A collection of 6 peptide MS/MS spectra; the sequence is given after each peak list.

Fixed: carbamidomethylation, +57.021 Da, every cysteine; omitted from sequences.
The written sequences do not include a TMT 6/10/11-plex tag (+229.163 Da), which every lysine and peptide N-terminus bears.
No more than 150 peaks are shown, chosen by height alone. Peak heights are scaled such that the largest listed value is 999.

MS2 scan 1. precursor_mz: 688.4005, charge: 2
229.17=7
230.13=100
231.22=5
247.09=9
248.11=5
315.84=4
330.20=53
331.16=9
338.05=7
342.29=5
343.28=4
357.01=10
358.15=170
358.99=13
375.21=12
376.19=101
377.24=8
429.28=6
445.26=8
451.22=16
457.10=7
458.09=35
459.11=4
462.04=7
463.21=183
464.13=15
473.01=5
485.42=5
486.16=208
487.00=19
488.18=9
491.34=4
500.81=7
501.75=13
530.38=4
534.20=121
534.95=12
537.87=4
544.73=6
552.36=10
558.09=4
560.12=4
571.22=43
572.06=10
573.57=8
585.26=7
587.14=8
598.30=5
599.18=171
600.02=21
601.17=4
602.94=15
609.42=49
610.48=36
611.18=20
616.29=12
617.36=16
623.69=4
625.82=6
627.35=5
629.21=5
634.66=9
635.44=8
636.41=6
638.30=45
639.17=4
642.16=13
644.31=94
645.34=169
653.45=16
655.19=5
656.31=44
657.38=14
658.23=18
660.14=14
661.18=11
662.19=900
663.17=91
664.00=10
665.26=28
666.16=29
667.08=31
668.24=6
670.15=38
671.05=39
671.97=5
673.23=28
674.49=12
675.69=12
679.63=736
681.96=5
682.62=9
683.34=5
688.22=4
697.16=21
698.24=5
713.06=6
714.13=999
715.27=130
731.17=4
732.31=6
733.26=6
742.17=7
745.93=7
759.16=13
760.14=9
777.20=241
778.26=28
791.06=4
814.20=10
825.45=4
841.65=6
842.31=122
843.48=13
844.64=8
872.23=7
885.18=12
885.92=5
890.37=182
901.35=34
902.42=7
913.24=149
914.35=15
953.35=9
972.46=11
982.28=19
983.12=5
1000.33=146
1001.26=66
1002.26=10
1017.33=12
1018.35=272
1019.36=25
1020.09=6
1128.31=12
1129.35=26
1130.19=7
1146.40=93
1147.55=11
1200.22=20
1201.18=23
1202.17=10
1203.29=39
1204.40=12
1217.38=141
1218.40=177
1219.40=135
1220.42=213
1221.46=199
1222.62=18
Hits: {"QQLDQASK": "firm"}
Modifications: only the fixed ones; Theoretical neutral mass: 1374.7873 Da; Explained intensity: 70%; Bond coverage: 7 of 7; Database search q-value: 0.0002; Species: Mus musculus; Order not shown by the fragments: none
Annotated peaks:
330.20	a1
358.15	b1 or y1-18
376.19	y1
377.24	y1 13C
458.09	a2
463.21	y2
464.13	y2 13C
486.16	b2
487.00	b2 13C
534.20	y3
571.22	a3
599.18	b3
600.02	b3 13C
644.31	y4-18
645.34	y4-17
662.19	y4
663.17	y4 13C
679.63	prec-18(2+)
697.16	b4-17
698.24	b4-17 13C
714.13	b4
715.27	b4 13C
777.20	y5
778.26	y5 13C
842.31	b5
843.48	b5 13C
890.37	y6
913.24	b6
914.35	b6 13C
1000.33	b7
1001.26	b7 13C
1018.35	y7
1019.36	y7 13C

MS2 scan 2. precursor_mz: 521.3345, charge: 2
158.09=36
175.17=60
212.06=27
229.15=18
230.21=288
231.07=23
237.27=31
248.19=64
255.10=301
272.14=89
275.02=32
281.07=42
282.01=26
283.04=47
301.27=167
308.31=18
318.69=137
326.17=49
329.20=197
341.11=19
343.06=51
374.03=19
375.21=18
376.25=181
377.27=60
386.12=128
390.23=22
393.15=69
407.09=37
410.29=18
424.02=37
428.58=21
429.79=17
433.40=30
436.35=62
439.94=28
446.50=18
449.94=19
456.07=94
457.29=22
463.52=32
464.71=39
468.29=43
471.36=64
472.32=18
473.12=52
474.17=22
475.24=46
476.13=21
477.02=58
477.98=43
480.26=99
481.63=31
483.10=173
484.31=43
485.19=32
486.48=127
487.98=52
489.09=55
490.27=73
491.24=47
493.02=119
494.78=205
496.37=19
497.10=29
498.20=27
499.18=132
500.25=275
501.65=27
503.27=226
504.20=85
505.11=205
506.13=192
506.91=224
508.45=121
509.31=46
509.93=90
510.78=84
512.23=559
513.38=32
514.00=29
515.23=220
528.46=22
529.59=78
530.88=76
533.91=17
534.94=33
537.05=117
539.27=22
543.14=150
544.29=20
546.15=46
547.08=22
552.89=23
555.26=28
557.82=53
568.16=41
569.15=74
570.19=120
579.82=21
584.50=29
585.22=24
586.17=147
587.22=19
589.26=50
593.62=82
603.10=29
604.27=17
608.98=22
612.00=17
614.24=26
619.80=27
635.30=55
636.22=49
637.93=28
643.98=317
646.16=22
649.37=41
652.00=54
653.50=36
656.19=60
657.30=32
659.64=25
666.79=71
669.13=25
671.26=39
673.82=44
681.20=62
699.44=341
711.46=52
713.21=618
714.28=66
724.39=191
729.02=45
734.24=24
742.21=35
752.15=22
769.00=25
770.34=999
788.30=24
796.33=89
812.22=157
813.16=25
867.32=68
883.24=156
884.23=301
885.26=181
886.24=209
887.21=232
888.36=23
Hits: {"VGLSLAPR": "firm"}
Modifications: only the fixed ones; Theoretical neutral mass: 1040.6545 Da; Explained intensity: 32%; Bond coverage: 7 of 7; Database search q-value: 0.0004; Species: Mus musculus; Order not shown by the fragments: none
Annotated peaks:
175.17	y1
255.10	y2-17
272.14	y2
301.27	a1
329.20	b1
343.06	y3
386.12	b2
456.07	y4
471.36	a3
499.18	b3
512.23	prec-18(2+)
543.14	y5
544.29	y5 13C
586.17	b4
587.22	b4 13C
699.44	b5
713.21	y7
714.28	y7 13C
770.34	b6

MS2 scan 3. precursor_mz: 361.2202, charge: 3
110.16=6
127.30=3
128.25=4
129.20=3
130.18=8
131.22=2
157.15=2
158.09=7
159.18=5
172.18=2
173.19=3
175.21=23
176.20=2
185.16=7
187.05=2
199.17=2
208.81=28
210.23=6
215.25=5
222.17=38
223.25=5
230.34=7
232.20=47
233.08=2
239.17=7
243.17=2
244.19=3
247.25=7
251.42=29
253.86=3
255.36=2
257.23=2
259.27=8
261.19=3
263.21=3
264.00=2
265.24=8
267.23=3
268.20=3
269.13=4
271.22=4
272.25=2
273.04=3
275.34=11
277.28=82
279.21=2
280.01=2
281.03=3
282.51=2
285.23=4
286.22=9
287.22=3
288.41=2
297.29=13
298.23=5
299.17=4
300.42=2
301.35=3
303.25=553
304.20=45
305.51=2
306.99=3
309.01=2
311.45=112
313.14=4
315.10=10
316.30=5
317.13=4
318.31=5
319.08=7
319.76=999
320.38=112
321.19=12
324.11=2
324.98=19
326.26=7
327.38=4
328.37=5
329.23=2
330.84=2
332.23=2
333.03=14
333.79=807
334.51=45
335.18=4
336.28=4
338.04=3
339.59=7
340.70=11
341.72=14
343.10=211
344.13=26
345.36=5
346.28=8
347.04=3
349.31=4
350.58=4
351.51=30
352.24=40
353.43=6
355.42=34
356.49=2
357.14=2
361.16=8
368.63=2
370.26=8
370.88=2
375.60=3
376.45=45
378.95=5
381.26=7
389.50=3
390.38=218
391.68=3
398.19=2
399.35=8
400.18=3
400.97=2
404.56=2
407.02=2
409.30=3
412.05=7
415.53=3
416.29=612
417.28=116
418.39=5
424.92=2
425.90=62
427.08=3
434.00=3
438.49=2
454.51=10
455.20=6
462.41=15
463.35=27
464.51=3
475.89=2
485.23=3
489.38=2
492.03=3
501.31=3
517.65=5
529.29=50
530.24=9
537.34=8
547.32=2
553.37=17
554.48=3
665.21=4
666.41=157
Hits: {"LWHLAGR": "firm"}
Modifications: only the fixed ones; Theoretical neutral mass: 1080.6395 Da; Explained intensity: 55%; Bond coverage: 5 of 6; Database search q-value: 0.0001; Species: Mus musculus; Order not shown by the fragments: L1-W2
Annotated peaks:
175.21	y1
208.81	y4(2+)
232.20	y2
277.28	y5(2+)
303.25	y3
333.79	b3(2+)
355.42	prec-18(3+)
390.38	b4(2+)
416.29	y4
417.28	y4 13C
425.90	b5(2+)
529.29	b2
530.24	b2 13C
666.41	b3

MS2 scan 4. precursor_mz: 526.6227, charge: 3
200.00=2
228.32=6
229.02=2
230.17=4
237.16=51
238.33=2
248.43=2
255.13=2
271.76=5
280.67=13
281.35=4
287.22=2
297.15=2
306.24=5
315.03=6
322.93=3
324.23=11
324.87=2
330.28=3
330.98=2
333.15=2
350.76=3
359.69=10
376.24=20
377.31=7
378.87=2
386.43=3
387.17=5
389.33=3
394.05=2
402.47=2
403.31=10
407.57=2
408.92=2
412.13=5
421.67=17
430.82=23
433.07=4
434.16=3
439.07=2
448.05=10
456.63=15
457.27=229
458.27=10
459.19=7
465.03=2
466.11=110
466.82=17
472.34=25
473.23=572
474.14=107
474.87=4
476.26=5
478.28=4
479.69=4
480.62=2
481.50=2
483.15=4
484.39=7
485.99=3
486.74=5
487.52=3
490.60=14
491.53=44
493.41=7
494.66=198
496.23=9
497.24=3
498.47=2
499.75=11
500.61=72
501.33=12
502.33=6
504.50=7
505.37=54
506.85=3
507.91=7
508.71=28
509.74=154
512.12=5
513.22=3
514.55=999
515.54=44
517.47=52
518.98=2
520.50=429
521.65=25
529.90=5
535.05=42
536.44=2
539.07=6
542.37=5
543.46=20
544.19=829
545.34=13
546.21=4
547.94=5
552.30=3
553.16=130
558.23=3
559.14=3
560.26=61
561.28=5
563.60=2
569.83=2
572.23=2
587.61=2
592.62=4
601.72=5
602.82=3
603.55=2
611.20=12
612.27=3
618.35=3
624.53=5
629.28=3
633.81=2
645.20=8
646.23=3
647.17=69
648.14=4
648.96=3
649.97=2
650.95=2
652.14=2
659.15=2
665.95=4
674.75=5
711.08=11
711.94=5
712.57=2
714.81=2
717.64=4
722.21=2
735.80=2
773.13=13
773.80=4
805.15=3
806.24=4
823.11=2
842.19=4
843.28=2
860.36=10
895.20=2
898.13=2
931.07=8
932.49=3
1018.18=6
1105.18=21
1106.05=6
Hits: {"QTDAQSASSPK": "firm"}
Modifications: only the fixed ones; Theoretical neutral mass: 1576.8462 Da; Explained intensity: 60%; Bond coverage: 4 of 10; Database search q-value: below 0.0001; Species: Mus musculus; Order not shown by the fragments: Q1-S6, P10-K11
Annotated peaks:
237.16	y2(2+)
430.82	b6(2+)
457.27	b7-18(2+)
466.11	b7(2+)
473.23	y2
474.14	y2 13C
494.66	y8-17(2+)
500.61	b8-18(2+)
509.74	b8(2+)
520.50	prec-18(3+)
544.19	b9-18(2+)
553.16	b9(2+)
647.17	y4
648.14	y4 13C
1105.18	b9
1106.05	b9 13C

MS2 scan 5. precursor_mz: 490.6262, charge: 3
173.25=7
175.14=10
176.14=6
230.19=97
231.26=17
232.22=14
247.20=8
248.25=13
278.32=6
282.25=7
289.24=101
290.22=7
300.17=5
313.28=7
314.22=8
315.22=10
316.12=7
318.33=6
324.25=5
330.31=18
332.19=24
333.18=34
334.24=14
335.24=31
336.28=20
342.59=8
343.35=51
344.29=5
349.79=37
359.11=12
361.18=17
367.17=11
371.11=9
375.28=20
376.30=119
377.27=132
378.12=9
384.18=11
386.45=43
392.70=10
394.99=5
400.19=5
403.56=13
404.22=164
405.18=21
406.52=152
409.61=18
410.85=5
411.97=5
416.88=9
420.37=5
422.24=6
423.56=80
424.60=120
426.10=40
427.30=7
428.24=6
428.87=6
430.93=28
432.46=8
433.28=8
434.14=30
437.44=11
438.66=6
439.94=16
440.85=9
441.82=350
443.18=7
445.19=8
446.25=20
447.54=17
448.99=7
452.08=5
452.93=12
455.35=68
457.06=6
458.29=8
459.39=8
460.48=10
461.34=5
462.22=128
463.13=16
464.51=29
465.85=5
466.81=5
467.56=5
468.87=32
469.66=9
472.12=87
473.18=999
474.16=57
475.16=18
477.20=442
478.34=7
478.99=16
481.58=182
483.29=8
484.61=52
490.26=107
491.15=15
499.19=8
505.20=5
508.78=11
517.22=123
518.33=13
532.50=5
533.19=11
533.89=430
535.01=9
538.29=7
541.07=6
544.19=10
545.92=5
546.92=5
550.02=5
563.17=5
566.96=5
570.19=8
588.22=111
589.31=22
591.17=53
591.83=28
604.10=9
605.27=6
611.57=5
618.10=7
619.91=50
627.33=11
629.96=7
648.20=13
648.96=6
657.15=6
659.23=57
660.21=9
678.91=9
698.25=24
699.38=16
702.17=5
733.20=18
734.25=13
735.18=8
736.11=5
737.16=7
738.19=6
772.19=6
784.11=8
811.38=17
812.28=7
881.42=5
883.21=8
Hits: {"NVALALAALDGGR": "good"}
Modifications: only the fixed ones; Theoretical neutral mass: 1468.8565 Da; Explained intensity: 36%; Bond coverage: 7 of 12; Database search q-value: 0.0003; Species: Mus musculus; Order not shown by the fragments: N1-A5, G12-R13
Annotated peaks:
289.24	y3
404.22	y4
405.18	y4 13C
406.52	b6(2+)
441.82	b7(2+)
477.20	b8(2+)
517.22	y5
518.33	y5 13C
533.89	b9(2+)
588.22	y6
589.31	y6 13C
619.91	b11(2+)
659.23	y7
660.21	y7 13C
698.25	b5

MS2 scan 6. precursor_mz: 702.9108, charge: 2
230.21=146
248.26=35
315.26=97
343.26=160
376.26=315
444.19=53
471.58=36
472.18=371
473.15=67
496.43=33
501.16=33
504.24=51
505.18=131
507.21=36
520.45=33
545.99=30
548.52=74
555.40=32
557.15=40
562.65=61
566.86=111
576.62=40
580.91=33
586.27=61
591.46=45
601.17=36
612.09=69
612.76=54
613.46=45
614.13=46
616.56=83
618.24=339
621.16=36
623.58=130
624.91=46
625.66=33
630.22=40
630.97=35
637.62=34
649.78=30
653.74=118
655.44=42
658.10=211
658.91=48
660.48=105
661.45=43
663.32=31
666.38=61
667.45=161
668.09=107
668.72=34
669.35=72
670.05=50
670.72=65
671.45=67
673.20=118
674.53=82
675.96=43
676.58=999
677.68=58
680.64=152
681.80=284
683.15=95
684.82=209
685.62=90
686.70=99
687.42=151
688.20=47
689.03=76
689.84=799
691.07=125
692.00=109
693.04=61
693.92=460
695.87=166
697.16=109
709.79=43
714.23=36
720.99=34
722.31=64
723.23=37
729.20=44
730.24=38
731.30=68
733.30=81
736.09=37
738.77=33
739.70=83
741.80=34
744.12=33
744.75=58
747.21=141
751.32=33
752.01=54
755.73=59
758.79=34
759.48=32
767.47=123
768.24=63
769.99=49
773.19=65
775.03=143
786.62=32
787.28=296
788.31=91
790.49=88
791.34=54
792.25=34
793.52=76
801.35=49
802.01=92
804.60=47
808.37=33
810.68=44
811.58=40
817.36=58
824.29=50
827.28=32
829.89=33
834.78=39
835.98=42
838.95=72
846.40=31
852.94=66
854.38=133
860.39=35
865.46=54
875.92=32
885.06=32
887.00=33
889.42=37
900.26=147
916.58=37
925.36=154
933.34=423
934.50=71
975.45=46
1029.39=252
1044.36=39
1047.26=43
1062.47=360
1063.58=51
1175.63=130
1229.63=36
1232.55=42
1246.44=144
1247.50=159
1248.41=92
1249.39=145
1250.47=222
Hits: {"IEWELEK": "firm"}
Modifications: only the fixed ones; Theoretical neutral mass: 1403.8066 Da; Explained intensity: 28%; Bond coverage: 6 of 6; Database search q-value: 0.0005; Species: Mus musculus; Order not shown by the fragments: none
Annotated peaks:
315.26	a1
343.26	b1
376.26	y1
444.19	a2
472.18	b2
473.15	b2 13C
505.18	y2
618.24	y3
630.22	a3
658.10	b3
658.91	b3 13C
693.92	prec-18(2+)
747.21	y4
787.28	b4
788.31	b4 13C
900.26	b5
933.34	y5
934.50	y5 13C
1029.39	b6
1062.47	y6
1063.58	y6 13C

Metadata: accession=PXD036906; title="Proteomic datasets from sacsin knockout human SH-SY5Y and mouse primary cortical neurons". Origin (species): Mus musculus. The study asks how loss of sacsin, the protein mutated in the inherited cerebellar ataxia ARSACS, causes cellular deficits. Sacsin knockout and wild type human SH-SY5Y cells and mouse primary cortical neurons were profiled by proteome, phosphoproteome, kinome and surfaceome analyses. The single run here is a TMT-multiplexed primary neuron proteome search result that combines both genotypes. The peptides result from digestion with trypsin. Fragmentation mode: CID. Fragment tolerance: 0.5 m/z.